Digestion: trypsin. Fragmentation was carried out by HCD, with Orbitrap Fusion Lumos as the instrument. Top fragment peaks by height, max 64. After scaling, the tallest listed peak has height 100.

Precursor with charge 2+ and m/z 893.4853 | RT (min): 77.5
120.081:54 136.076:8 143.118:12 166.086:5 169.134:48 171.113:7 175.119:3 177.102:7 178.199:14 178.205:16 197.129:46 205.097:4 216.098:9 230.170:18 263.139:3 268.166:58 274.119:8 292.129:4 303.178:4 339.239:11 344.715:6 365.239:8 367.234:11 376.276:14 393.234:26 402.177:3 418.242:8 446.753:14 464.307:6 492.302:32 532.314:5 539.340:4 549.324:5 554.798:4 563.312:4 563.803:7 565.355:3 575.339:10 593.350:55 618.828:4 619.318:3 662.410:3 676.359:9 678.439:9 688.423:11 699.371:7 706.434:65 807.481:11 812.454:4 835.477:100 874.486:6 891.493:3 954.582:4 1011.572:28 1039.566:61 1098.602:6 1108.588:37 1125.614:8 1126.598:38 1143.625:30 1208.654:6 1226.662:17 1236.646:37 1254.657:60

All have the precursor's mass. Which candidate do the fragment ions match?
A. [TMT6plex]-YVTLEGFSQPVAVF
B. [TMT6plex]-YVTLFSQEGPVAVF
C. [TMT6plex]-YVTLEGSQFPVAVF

Select A ([TMT6plex]-YVTLEGFSQPVAVF).

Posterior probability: 99%
Assigned peaks: 166.09: y1 +F; 532.31: y5; 393.23: b1 +[TMT6plex]-Y; 492.30: b2 +V; 593.35: b3 +T; 706.43: b4 +L; 835.48: b5 +E; 1039.57: b7 +GF; 1126.60: b8 +S; 1254.66: b9 +Q; 575.34: b3-H2O; 688.42: b4-H2O; 874.49: b6-H2O; 1108.59: b8-H2O; 1236.65: b9-H2O; 365.24: a1; 464.31: a2; 565.36: a3; 678.44: a4; 807.48: a5; 1011.57: a7; 1098.60: a8; 1226.66: a9; 143.12: internal VA-CO; 169.13: internal PV-CO; 171.11: internal VA; 177.10: internal GF-CO; 197.13: internal PV; 205.10: internal GF; 216.10: internal SQ; 268.17: internal PVA; 274.12: internal GFS-H2O; 292.13: internal GFS; 367.23: internal PVAV; 120.08: immonium F; 136.08: immonium Y; 230.17: cleaved tag